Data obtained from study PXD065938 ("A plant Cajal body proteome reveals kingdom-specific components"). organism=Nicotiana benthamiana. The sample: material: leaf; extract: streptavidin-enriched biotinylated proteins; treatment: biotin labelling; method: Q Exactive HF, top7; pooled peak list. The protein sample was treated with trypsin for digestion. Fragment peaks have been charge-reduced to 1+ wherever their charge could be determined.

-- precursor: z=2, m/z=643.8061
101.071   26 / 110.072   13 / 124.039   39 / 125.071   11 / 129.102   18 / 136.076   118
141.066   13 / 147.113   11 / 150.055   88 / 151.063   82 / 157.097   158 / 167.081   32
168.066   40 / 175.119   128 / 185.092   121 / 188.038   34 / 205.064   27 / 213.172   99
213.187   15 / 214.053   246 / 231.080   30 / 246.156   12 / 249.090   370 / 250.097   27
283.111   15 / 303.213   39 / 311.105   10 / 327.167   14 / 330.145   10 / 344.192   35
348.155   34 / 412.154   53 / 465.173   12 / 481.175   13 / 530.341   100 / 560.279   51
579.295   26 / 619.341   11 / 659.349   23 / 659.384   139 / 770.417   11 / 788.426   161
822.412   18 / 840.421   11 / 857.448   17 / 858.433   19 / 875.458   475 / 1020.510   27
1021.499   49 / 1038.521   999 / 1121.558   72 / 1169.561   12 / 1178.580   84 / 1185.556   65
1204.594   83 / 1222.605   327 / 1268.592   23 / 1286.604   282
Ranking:
* TM[+15.9949]YSEELNKR (99%)
Modifications: oxidation on M2
Formula: C53H87N15O20S
Calculated mass: 1285.5973 Da
Mass error: +0.3 ppm
Share of listed intensity explained: 66%
Cleavages seen: 8 of 9
Precursor neutral mass: 1285.598 Da
Matched peaks: y1 = 175.119; y2 = 303.213; y4 = 530.341; y5 = 659.384; y6 = 788.426; y7 = 875.458; y8 = 1038.521; y9 = 1185.556; b2 = 249.090; b3 = 412.154; y6-H2O = 770.417; y7-H2O = 857.448; y7-NH3 = 858.433; y8-H2O = 1020.510; y8-NH3 = 1021.499; y9-CH4SO = 1121.558; b2-CH4SO = 185.092; b2-H2O = 231.080; b3-CH4SO = 348.155; b4-H2O = 481.175; precursor = 1286.604; internal M[+15.9949]Y-CO = 283.111; internal M[+15.9949]Y = 311.105; imm(Y) = 136.076